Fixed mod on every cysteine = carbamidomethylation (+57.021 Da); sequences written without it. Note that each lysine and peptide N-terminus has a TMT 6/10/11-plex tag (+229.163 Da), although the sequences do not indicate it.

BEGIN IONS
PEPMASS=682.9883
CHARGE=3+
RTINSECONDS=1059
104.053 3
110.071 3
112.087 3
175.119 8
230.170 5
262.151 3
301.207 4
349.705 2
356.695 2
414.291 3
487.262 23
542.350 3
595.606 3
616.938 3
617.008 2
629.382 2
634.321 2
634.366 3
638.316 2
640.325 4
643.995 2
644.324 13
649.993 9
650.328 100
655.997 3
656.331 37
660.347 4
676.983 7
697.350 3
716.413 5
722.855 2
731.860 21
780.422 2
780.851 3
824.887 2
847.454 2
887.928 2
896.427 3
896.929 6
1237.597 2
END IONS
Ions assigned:
  104.05 imm M
  112.09 imm R-NH3
  175.12 y1
  230.17 intact tag
  262.15 y2
  301.21 b1
  356.70 y7-H3PO4^2+
  414.29 b2
  487.26 y5
  542.35 b3
  629.38 b4
  650.33 precursor-H3PO4^3+
  676.98 precursor-H2O^3+
  697.35 b11^2+
  716.41 b5
  731.86 b12-H3PO4^2+
  780.85 b12^2+
  824.89 y16-H3PO4^2+
  847.45 b6
  887.93 b16-H3PO4^2+
  1237.60 b10
Possible identities:
1) AIQSSMSSSERS(ph)PGASR (prob. 0.99)
Elemental formula: C75[13C]4H137N25[15N]O33PS
Calculated monoisotopic mass: 2045.9404 Da
Mass error: +1.3 ppm
Explained intensity: 66%
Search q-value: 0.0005
Organism: Danio rerio
Measured neutral mass: 2045.943 Da

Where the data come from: Source organism: Danio rerio. Experimental condition: material: liver; extract: IMAC phosphopeptide enrichment; tmt mix: wild type and elovl6 knockout livers. The peptides come from proteins digested with trypsin. Instrument used: Q Exactive Plus. Fragmentation used: HCD.